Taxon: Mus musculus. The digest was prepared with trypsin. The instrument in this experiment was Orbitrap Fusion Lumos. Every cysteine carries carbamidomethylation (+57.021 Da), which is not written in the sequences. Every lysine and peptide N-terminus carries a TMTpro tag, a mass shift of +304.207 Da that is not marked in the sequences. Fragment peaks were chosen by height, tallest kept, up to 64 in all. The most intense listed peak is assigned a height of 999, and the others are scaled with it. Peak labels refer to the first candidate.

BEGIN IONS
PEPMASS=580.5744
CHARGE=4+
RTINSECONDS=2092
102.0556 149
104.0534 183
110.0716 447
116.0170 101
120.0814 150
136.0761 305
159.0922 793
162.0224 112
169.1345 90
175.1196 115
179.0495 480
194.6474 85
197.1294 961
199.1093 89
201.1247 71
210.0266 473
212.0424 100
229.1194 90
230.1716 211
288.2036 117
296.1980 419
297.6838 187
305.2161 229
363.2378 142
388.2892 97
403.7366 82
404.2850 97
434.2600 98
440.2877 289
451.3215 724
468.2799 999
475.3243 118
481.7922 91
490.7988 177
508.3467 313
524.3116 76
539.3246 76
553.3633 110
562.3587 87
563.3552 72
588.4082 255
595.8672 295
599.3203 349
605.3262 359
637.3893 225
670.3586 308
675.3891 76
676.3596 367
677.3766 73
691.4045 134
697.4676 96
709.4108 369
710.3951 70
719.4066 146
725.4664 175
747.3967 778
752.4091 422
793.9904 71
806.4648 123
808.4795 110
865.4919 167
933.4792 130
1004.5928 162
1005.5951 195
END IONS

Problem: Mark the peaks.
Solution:
mz,ion
102.0556,immonium E
110.0716,immonium H
136.0761,immonium Y
305.2161,tag ion
363.2378,b(4)^2+
403.7366,y(4)^2+
451.3215,y(1)
475.3243,b(2)
481.7922,b(7)-H2O^2+
490.7988,b(7)^2+
539.3246,b(8)^2+
562.3587,y(2)-H2O
588.4082,b(3)
595.8672,b(9)^2+
670.3586,y(8)^2+
691.4045,y(3)-H2O
709.4108,y(3)
725.4664,b(4)
806.4648,y(4)

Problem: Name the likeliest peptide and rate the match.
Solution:
1) AVLHPTGPLYCPEEK [0.99]